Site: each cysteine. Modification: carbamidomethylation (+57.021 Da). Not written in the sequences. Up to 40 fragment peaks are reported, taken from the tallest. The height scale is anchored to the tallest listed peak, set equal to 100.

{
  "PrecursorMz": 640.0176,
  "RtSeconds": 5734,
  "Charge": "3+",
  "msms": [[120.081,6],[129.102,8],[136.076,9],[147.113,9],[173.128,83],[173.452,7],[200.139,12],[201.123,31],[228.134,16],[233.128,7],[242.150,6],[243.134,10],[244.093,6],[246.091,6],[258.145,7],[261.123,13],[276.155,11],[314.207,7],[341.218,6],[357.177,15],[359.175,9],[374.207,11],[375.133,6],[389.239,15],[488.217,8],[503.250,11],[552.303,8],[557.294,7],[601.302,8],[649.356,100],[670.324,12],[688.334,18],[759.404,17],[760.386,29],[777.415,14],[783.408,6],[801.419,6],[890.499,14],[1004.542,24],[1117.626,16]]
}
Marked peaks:
| m/z | ion |
|---|---|
| 147.113 | y(1) |
| 276.155 | y(2) |
| 389.239 | y(3) |
| 552.303 | y(4) |
| 649.356 | y(5) |
| 777.415 | y(6) |
| 890.499 | y(7) |
| 1004.542 | y(8) |
| 1117.626 | y(9) |
| 201.123 | b(2) |
| 314.207 | b(3) |
| 557.294 | b(5) |
| 688.334 | b(6) |
| 801.419 | b(7) |
| 129.102 | y(1)-H2O |
| 258.145 | y(2)-H2O |
| 759.404 | y(6)-H2O |
| 760.386 | y(6)-NH3 |
| 670.324 | b(6)-H2O |
| 783.408 | b(7)-H2O |
| 173.128 | a(2) |
| 200.139 | int(LN-CO) |
| 228.134 | int(LN) |
| 233.128 | int(PY-CO) |
| 242.150 | int(IQ) |
| 243.134 | int(LE) |
| 244.093 | int(EN) |
| 246.091 | int(NM) |
| 261.123 | int(PY) |
| 341.218 | int(LLN) |
| 357.177 | int(LEN) |
| 359.175 | int(NML) |
| 374.207 | int(PYL) |
| 375.133 | int(ENM) |
| 488.217 | int(LENM) |
| 503.250 | int(PYLE) |
| 136.076 | imm(Y) |
Candidates:
- SILENMLLNIQPYLEK (99%)
Calculated monoisotopic mass: 1917.0281 Da
Taxon: Sulfurospirillum multivorans
Measured neutral mass: 1917.031 Da
Order taken from the database: S1-I2, E4-N5

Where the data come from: The study covers Sulfurospirillum multivorans and Sulfurospirillum cavolei NBRC 109482. Experimental condition: material: cells; extract: crude extract, short SDS gel cleanup. The proteins underwent trypsin digestion. How were the spectra acquired? On Orbitrap Fusion, using HCD.